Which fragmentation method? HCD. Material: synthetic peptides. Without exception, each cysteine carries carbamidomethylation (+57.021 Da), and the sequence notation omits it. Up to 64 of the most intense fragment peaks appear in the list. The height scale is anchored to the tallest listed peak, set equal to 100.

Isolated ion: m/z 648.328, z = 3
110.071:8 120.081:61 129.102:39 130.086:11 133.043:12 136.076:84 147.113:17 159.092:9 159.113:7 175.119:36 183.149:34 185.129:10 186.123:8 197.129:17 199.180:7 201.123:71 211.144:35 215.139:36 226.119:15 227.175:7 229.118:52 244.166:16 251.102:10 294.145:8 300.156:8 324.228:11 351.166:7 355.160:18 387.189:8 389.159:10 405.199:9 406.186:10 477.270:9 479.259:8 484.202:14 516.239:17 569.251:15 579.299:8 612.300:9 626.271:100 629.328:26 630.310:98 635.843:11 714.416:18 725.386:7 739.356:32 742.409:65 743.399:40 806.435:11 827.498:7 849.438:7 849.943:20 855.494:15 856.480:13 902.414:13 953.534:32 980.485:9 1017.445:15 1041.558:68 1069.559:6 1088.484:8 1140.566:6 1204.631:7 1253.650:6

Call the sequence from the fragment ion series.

The neutral mass calculated from the precursor m/z 648.328 and charge 3+ is 1941.962 Da.

In the y series, reading runs from the C-terminus and begins at water plus a proton (19.018):
y1 175.119: +156.101 = R
y3 406.186: +231.067 = a gap that could be A + C(+57.02)
y4 569.251: +163.065 = Y
y5 626.271: +57.020 = G
y6 739.356: +113.085 = L/I
y7 902.414: +163.058 = Y
y8 1017.445: +115.031 = D
y9 1088.484: +71.039 = A
The last y ion falls 854.49 short of MH+, which corresponds to residues not identified by this step

Beginning at a proton (1.007), read the b ions from the N-terminus:
b(n) 516.239: +515.232 = residues not identified by this step
b(n) 629.328: +113.089 = L/I
b(n) 742.409: +113.081 = L/I
b(n) 855.494: +113.085 = L/I
b(n) 1041.558: +186.064 = a gap that could be W, or A + D, or E + G
b(n) 1204.631: +163.073 = Y

From these steps alone: <515.232>LLLADYLGY<231.067>R. Leu and Ile weigh the same, so both are written L.

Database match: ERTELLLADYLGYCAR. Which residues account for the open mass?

Gap 515.232 -> ERTE (515.234)
Gap 231.067 -> C(cam)A (231.068)
Total: 1941.962 Da calculated, 1941.962 Da from the precursor.

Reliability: near certain
Fragment annotation: imm. C(cam) 133.043, imm. Y 136.076, y1 175.119, int(LAD) 300.156, y3-NH3 389.159, y3 406.186, b4 516.239, y4 569.251, b5-NH3 612.300, y5 626.271, b5 629.328, a6 714.416, b6-NH3 725.386, y6 739.356, b6 742.409, a7 827.498, b7 855.494, y7 902.414, y8 1017.445, b9 1041.558, y9 1088.484, b10 1204.631